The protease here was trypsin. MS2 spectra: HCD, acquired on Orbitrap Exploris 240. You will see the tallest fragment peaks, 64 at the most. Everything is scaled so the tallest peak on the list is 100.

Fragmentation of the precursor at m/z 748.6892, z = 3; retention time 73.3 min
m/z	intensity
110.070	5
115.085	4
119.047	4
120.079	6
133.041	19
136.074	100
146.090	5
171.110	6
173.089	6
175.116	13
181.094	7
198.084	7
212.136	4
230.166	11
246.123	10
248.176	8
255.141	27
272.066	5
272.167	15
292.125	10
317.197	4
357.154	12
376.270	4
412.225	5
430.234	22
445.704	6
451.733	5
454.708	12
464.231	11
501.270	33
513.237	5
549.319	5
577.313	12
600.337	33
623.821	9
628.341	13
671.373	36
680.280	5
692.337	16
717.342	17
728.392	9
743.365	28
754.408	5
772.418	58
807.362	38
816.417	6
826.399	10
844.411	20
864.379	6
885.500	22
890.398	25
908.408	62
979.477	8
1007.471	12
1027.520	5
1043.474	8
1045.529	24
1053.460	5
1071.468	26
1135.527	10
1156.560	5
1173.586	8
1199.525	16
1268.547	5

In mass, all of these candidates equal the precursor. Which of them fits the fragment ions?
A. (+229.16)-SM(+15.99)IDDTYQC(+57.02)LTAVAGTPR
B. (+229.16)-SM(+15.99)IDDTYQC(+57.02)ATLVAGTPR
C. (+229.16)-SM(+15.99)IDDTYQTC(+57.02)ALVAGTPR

(+229.16)-SM(+15.99)IDDTYQC(+57.02)LTAVAGTPR, candidate A. Matched ions (b and y): 18 for A, 16 for B and 15 for C.

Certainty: 99%
Matched peaks:
ion	m/z
imm C(cam)	133.041
imm Y	136.074
int(AV)	171.110
int(TA)	173.089
y1	175.116
intact tag	230.166
y2-NH3	255.141
y2	272.167
int(YQ)	292.125
b1	317.197
y4-H2O	412.225
y4	430.234
b2	464.231
y5	501.270
a3	549.319
b3	577.313
y6	600.337
b4-CH4SO	628.341
y7	671.373
b4	692.337
b5-CH4SO	743.365
y8-H2O	754.408
y8	772.418
b5	807.362
b6-CH4SO	844.411
y9	885.500
b6-H2O	890.398
b6	908.408
b7-CH4SO	1007.471
y10-H2O	1027.520
a7	1043.474
y10	1045.529
b7-H2O	1053.460
b7	1071.468
b8-CH4SO	1135.527
y11-NH3	1156.560
y11	1173.586
b8	1199.525